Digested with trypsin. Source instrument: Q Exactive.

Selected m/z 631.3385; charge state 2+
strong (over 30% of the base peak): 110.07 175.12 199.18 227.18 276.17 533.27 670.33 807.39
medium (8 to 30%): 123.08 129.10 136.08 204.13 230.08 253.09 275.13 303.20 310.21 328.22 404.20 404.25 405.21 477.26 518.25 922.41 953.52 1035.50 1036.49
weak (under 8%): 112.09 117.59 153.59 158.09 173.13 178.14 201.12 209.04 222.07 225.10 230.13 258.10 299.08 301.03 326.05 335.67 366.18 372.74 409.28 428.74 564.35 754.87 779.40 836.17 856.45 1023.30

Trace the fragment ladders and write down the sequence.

The precursor ion (m/z 631.3385, charge 2+) has a neutral mass of 1260.662 Da.

y ions, from the C-terminus, starting at water plus a proton (19.018):
y1 175.12: +156.10 = R
y2 276.17: +101.05 = T
y3 405.21: +129.04 = E
y4 533.27: +128.06 = Q
y5 670.33: +137.06 = H
y6 807.39: +137.06 = H
y7 922.41: +115.02 = D
y8 1035.50: +113.09 = L/I
Going from the last y ion to the whole peptide (MH+): 226.17 = a mass that would fit L/I + L/I

The steps fix (226.17 Da)LDHHQETR, where a mass stands for residues that they leave open. L is written for L/I.

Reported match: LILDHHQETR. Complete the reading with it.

LI weighs 226.168, for the gap of 226.17.
The peptide's calculated mass is 1260.657 Da.

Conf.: near certain
Fragment matches: {"175.12": "y1", "276.17": "y2", "405.21": "y3", "533.27": "y4", "670.33": "y5", "335.67": "y5(2+)", "807.39": "y6", "404.20": "y6(2+)", "922.41": "y7", "1035.50": "y8", "518.25": "y8(2+)", "227.18": "b2", "158.09": "y1-NH3", "199.18": "a2", "225.10": "DH-CO internal", "253.09": "DH internal", "275.13": "HH internal", "366.18": "LDH internal", "110.07": "H immonium", "112.09": "R-NH3 immonium"}